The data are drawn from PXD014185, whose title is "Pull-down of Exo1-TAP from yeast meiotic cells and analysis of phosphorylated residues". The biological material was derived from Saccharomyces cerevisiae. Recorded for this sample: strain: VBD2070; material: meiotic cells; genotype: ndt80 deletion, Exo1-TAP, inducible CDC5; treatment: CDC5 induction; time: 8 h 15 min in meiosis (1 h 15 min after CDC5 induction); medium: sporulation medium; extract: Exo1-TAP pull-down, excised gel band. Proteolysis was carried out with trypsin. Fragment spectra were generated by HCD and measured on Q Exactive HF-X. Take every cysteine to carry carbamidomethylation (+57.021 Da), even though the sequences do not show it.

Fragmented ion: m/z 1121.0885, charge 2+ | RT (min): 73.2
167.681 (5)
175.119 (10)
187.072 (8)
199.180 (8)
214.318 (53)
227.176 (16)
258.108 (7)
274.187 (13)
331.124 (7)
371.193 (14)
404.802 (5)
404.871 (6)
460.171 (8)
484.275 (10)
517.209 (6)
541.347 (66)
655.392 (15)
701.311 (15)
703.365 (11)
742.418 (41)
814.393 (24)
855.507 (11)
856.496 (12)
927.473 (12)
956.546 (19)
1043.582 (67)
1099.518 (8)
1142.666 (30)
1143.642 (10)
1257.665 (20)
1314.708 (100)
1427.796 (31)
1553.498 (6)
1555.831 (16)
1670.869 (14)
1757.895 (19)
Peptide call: ILAGESDQLGDVSTLSNPGIVR (prob. 0.99)
PTMs: none; Formula: C95H161N27O35; Calculated monoisotopic mass: 2240.1648 Da; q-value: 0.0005; Precursor neutral mass: 2240.162 Da; Residues whose order the peaks leave open: A3-E5, P18-I20
Peak labels:
ion	m/z
y1	175.119
y2	274.187
y5	541.347
y6	655.392
y7	742.418
y8	855.507
y9	956.546
y10	1043.582
y11	1142.666
y12	1257.665
y13	1314.708
y14	1427.796
y15	1555.831
y16	1670.869
y17	1757.895
b2	227.176
b5	484.275
b8	814.393
b9	927.473
b11	1099.518
a2	199.180
internal-GE	187.072
internal-AGE	258.108
internal-SDQ	331.124
internal-LAGE	371.193